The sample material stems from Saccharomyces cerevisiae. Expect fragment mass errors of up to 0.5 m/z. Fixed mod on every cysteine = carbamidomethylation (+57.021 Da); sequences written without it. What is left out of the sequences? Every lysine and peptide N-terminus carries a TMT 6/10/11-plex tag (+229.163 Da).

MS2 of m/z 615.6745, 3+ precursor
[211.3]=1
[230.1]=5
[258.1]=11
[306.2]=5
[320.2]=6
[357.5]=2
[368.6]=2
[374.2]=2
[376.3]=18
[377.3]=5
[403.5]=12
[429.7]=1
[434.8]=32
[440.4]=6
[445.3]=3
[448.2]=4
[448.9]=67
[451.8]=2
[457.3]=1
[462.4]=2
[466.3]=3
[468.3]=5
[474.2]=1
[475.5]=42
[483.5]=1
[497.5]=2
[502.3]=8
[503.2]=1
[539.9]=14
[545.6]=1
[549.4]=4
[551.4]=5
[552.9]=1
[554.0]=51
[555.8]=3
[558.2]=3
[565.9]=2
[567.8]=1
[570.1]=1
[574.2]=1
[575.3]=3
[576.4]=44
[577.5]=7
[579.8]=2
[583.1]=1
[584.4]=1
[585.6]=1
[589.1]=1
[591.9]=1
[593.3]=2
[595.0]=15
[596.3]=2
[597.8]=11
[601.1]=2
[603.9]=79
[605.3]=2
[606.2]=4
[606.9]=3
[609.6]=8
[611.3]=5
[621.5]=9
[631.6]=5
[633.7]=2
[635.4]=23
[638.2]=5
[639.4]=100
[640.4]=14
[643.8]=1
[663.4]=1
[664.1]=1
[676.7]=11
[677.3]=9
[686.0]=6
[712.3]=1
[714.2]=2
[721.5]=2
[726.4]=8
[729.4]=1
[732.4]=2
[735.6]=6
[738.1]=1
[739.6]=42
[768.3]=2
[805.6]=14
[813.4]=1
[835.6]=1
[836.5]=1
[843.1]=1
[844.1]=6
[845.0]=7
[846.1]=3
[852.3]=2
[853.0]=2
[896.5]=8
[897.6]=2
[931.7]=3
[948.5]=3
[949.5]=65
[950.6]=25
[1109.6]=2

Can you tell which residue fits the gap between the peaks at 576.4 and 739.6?
The separation is 163.2, consistent with tyrosine (Y) at residue mass 163.1.

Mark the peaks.
376.3 y(1) +K, 576.4 y(3) +TV, 739.6 y(4) +Y, 949.5 y(6) +PL, 603.9 y(8)^2 +PC, 445.3 b(2) +SQ, 502.3 b(3) +G, 639.4 b(4) +H, 320.2 b(4)^2, 896.5 b(6) +PC, 497.5 b(7)^2 +P, 554.0 b(8)^2 +L, 635.4 b(9)^2 +Y, 686.0 b(10)^2 +T, 735.6 b(11)^2 +V, 466.3 y(6)-H2O^2, 595.0 y(8)-H2O^2, 726.4 b(11)-H2O^2, 448.9 b(6)^2 or y(9)^3, 475.5 y(6)^2 or y(2), 609.6 p-H2O^3, 377.3 y(1) M+1, 503.2 b(3) M+1, 577.5 y(3) M+1, 640.4 b(4) M+1, 897.6 b(6) M+1, 950.6 y(6) M+1

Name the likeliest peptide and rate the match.
1. SQGHPCPLYTVK, 99%

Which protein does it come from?
Ferulic acid decarboxylase 1 (FDC1, Q03034), residues 293 to 304.

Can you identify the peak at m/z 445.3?
The signal at m/z 445.3 is annotated b(2): the first 2 residues (SQ), charge 1+.

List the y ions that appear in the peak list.
y1, y3, y4, y6 and y8.